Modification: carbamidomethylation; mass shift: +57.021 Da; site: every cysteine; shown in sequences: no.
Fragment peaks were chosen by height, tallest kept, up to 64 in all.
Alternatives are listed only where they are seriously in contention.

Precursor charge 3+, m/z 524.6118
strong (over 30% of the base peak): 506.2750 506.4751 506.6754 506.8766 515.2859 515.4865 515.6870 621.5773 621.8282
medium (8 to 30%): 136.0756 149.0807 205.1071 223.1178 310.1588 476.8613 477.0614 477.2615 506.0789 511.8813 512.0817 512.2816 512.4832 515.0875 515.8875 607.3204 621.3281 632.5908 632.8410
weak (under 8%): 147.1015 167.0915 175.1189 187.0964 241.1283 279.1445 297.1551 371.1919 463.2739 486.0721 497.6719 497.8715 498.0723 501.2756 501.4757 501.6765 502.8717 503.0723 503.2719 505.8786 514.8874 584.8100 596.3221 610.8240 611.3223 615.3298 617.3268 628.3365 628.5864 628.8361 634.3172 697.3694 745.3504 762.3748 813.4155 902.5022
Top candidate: LK(+226.08)QTLQSDKER
Confidence: 0.35
Fragment ions: y1 = 175.1189, b3 = 596.3221, y5 = 634.3172, b4 = 697.3694, y6-NH3 = 745.3504, y6 = 762.3748

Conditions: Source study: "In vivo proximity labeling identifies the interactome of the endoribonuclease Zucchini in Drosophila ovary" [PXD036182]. The material is from Drosophila melanogaster. Recorded for this sample: material: ovary; genotype: transgenic Zucchini-TurboID; treatment: bait: Zucchini-TurboID; extract: streptavidin-enriched biotinylated peptides. Peptides were produced with trypsin as the protease. Instrument: Orbitrap Eclipse; fragmentation: HCD.